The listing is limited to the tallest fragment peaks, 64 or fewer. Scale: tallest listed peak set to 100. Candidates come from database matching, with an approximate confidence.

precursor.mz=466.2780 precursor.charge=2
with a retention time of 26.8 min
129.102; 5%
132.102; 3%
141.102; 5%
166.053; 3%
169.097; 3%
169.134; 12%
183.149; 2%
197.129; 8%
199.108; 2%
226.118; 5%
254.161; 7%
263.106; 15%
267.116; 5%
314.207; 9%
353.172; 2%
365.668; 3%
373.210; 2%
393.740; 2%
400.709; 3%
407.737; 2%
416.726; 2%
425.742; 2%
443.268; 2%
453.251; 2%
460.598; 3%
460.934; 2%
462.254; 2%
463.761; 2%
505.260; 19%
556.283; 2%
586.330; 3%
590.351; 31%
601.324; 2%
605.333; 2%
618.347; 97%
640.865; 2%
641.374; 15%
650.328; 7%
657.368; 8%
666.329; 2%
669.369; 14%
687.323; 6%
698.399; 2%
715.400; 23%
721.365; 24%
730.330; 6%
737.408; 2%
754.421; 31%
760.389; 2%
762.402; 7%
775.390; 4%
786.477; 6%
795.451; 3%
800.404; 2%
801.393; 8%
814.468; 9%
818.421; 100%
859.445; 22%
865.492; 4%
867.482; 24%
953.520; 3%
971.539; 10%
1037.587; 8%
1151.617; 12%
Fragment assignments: b2 at 254.161, y3 at 314.207, b3-H2O at 373.210, b7²⁺ at 407.737, b4 at 505.260, a5 at 590.351, b5-NH3 at 601.324, b5 at 618.347, b6 at 715.400, a7 at 786.477, b7 at 814.468
Peptide call: RPHNLPVV
Confidence in the match: 0.98
Chemical formula: C42H70N14O10
Share of listed intensity explained: 32%
Bonds covered: 5 of 7
Taxon: Homo sapiens
Stretches of unproven order: R1-P2, H3-N4

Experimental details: Organism of origin: Homo sapiens. Sample conditions: strain: C1R.B*07:02; material: B-lymphoblastoid cells; genotype: transfected with HLA-B*07:02; treatment: uninfected; extract: HLA class I peptides immunopurified with W6/32 antibody; fraction: pool 4. No protease step here; the peptides were measured undigested. What were the spectra measured on? Q Exactive.